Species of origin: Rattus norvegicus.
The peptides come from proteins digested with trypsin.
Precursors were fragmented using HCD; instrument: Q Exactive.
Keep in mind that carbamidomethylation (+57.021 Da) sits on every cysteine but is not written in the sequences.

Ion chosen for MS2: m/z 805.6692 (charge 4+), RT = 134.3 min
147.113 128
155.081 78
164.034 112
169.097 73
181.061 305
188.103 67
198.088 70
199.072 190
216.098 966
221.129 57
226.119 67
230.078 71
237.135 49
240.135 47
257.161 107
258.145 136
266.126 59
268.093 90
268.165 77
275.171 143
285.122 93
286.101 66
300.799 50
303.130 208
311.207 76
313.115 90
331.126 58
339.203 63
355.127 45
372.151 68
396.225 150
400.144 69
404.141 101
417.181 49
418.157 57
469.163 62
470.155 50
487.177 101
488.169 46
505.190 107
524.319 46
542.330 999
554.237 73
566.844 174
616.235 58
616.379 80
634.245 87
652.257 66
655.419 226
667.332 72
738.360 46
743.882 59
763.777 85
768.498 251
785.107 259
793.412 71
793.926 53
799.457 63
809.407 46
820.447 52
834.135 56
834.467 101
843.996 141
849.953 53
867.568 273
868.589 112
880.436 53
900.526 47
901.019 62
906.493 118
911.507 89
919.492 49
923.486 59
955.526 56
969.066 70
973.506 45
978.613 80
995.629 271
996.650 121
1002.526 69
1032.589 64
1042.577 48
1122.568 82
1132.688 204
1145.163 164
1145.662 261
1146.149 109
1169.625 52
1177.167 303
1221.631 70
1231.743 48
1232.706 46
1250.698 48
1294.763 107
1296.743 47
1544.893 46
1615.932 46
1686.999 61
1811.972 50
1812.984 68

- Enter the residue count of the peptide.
  It contains 30 residues.

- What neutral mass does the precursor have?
  Applying (m/z − 1.00728) × 4 yields 3218.648 Da.

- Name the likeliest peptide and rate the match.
  1. SQSSNDTFPTAM(+15.99)HIAAALEVHQVLLPGLQK	99%

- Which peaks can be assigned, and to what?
  147.11 (y1); 155.08 (int PG); 188.10 (a2); 198.09 (b2-H2O); 199.07 (b2-NH3); 216.10 (b2); 230.08 (int ND); 237.14 (int VH); 257.16 (y2-H2O); 258.15 (y2-NH3); 266.13 (int HQ); 268.17 (int LPG); 275.17 (y2); 285.12 (b3-H2O); 286.10 (b3-NH3); 303.13 (b3); 313.12 (int NDT-H2O); 331.13 (int NDT); 372.15 (b4-H2O); 396.23 (int PGLQ); 404.14 (int SSND); 417.18 (int PTAM(+15.99)); 418.16 (int SNDT); 487.18 (b5-NH3); 542.33 (y5); 554.24 (int PTAM(+15.99)H); 566.84 (y10²⁺); 616.38 (y11²⁺); 655.42 (y6); 768.50 (y7); 785.11 (y22³⁺); 834.14 (y23³⁺); 834.47 (y23³⁺ isotope); 844.00 (y16²⁺); 867.57 (y8); 900.53 (y17²⁺); 969.07 (y18²⁺); 978.61 (y9-NH3); 995.63 (y9); 1042.58 (y19²⁺); 1132.69 (y10); 1145.16 (y22-CH4SO²⁺); 1145.66 (y22-CH4SO²⁺ isotope); 1177.17 (y22²⁺); 1231.74 (y11); 1250.70 (y23²⁺); 1544.89 (y14); 1615.93 (y15); 1687.00 (y16)